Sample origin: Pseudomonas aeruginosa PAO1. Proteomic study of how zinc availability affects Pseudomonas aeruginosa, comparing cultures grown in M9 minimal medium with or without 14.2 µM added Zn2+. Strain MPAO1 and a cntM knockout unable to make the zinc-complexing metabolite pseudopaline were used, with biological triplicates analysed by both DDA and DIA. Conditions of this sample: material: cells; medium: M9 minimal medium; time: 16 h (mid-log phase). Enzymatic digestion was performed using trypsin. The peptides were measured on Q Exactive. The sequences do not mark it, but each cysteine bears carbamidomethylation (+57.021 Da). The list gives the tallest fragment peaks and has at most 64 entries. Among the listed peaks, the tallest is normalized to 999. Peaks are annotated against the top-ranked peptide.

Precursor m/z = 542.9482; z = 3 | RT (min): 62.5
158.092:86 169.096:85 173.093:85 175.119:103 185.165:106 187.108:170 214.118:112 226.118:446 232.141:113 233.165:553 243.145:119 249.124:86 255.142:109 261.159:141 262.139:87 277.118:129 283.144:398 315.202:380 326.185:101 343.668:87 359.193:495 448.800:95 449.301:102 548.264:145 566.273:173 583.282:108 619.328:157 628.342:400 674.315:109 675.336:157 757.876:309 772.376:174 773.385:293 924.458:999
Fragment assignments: 262.139 (y2) | 359.193 (y3) | 583.282 (y5) | 924.458 (y8) | 261.159 (b2) | 233.165 (a2) | 243.145 (internal NK) | 249.124 (internal FE-CO) | 277.118 (internal FE) | 566.273 (internal PMLSH)
Putative peptide: IFEANKPMLSHPDK - 0.90
Molecular formula: C73H115N19O21S
Calculated monoisotopic mass: 1625.8236 Da
Mass error: -0.5 ppm
Bond coverage: 5 of 13
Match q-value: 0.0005
Protein: Potassium binding protein Kbp (PA5178, Q9HU11)
Order not fixed by the main ion series: I1-F2, E3-K6, P7-L9, S10-H11, D13-K14